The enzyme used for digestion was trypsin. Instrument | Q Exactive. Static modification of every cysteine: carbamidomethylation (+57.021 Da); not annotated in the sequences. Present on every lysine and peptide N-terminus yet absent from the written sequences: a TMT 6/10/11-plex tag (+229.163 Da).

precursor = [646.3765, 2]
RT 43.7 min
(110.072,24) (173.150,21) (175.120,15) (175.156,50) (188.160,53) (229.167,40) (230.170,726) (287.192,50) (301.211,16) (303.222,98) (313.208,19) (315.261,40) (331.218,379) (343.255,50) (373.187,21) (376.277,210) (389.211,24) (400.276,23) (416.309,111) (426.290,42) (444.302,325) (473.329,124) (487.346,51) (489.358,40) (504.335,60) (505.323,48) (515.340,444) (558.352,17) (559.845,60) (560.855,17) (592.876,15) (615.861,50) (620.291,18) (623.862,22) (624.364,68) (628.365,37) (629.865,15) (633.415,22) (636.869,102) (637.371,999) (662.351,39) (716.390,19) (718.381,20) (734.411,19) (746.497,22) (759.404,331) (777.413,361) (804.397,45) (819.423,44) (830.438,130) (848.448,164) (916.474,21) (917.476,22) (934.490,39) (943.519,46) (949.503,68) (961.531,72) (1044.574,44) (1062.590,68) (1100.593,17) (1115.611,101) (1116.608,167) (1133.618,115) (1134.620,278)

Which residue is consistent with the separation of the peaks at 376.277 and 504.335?
The gap is 128.058, which matches glutamine (Q), residue mass 128.059.

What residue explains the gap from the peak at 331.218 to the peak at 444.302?
Gap: 113.084 | Match: leucine or isoleucine (L/I) | Residue mass: 113.084

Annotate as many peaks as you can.
| m/z | ion |
|---|---|
| 376.277 | y1 |
| 504.335 | y2 |
| 777.413 | y4 |
| 389.211 | y4(2+) |
| 848.448 | y5 |
| 961.531 | y6 |
| 331.218 | b1 |
| 444.302 | b2 |
| 515.340 | b3 |
| 916.474 | b6 |
| 759.404 | y4-H2O |
| 426.290 | b2-H2O |
| 303.222 | a1 |
| 416.309 | a2 |
| 487.346 | a3 |
| 637.371 | parent-H2O(2+) |
| 230.170 | intact tag |
| 917.476 | b6 M+1 |

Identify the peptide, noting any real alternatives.
- TIAP[+15.9949]CQK | probable, 90%

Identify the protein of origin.
Stress-70 protein, mitochondrial (Hspa9, P38647), residues 362 to 368.